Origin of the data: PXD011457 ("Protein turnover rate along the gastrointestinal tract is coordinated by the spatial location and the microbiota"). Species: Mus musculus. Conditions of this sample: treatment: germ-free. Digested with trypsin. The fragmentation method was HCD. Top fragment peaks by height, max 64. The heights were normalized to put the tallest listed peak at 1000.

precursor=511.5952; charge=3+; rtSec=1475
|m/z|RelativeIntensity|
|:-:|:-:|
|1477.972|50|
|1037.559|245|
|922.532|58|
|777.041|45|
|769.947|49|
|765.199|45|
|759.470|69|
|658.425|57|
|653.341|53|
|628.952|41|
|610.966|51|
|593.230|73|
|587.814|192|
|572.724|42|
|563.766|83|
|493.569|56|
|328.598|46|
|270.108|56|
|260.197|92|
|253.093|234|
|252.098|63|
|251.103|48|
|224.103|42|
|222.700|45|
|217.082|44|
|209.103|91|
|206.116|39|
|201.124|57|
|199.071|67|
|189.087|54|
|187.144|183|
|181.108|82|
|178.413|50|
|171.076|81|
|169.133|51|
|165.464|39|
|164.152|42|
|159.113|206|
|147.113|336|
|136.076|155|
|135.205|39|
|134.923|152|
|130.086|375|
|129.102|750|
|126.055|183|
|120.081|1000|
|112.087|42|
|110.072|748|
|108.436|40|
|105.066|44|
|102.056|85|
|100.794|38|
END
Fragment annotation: 147.113 [y1+ +K]; 260.197 [y2+ +L]; 658.425 [y5+ +LRE]; 759.470 [y6+ +T]; 922.532 [y7+ +Y]; 1037.559 [y8+ +D]; 587.814 [y9++ +H]; 217.082 [b2+ +ES]; 129.102 [y1-H2O+]; 130.086 [y1-NH3+]; 199.071 [b2-H2O+]; 270.108 [b3-H2O+]; 593.230 [b6-H2O+]; 563.766 [b10-H2O++]; 102.056 [a1+]; 189.087 [a2+]; 181.108 [internal AH-CO]; 209.103 [internal AH]; 253.093 [internal HD]; 110.072 [Imm-H]; 112.087 [Imm-R-NH3]; 136.076 [Imm-Y]
Rank 1: ESAAHDYTLRELK
Confidence in the match: 99%
Alternative assignments: none
Modified residues: none
Molecular formula: C66H105N19O23
Precursor mass error: +0.5 ppm
Share of listed intensity explained: 58%
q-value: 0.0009
Protein: Tyrosine-protein phosphatase non-receptor type 11 (Ptpn11, P35235)
Protein positions: 390-402
Observed mass: 1531.764 Da
Residues whose order the peaks leave open: E1-S2, L9-E11